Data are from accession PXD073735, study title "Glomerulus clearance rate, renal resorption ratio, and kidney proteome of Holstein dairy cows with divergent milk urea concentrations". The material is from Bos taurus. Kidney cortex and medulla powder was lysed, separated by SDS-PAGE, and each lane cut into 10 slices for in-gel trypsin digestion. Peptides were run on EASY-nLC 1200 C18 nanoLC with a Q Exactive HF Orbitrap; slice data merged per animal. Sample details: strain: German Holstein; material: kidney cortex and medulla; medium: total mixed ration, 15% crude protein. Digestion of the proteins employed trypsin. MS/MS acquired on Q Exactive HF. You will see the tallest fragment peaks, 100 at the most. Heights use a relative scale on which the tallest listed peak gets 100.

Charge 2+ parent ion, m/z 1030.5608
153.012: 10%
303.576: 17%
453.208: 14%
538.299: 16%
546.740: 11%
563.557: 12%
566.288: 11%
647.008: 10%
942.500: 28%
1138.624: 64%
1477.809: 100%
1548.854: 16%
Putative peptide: GIVNGAAPELPVPTSGPLAGSR (confidence 60%)
Peak identities: 566.288 (b7-NH3), 942.500 (y10), 1138.624 (y12), 1477.809 (y15), 1548.854 (y16)